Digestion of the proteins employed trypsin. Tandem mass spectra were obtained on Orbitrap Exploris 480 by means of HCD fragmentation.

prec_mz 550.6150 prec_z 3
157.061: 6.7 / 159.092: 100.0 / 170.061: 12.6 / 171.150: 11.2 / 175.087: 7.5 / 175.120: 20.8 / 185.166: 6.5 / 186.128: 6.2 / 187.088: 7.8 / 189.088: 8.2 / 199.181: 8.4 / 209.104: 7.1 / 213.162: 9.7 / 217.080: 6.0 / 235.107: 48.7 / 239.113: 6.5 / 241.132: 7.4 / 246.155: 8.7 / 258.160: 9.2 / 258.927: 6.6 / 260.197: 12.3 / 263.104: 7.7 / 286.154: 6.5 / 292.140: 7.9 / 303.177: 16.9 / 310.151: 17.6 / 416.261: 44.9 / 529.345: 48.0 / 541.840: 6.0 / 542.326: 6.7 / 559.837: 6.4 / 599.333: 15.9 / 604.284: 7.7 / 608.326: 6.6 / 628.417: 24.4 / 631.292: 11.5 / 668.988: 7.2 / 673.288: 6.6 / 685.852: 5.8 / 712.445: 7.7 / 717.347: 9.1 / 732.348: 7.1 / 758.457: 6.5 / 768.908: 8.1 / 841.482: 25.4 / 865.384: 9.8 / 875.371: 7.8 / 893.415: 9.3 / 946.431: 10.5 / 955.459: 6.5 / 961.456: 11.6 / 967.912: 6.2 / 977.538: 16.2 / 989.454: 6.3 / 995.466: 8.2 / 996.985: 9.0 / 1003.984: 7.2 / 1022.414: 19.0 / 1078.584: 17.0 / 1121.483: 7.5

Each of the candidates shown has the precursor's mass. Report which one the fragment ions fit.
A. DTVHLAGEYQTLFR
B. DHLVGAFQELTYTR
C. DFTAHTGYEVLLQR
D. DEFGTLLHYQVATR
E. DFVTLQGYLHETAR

Answer C: DFTAHTGYEVLLQR. The b and y ions that match come to 2 for A, 1 for B, 12 for C, 1 for D and 3 for E.

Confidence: near certain
Fragment matches: 175.12 (y1), 209.10 (internal AH), 235.11 (a2), 239.11 (internal HT), 263.10 (b2), 286.15 (y2-NH3), 292.14 (internal TAH-H2O), 303.18 (y2), 310.15 (internal TAH), 416.26 (y3), 529.35 (y4), 608.33 (y10^2+), 628.42 (y5), 673.29 (b6), 685.85 (y12-NH3^2+), 875.37 (b8-H2O), 977.54 (y8), 1022.41 (b9), 1078.58 (y9), 1121.48 (b10)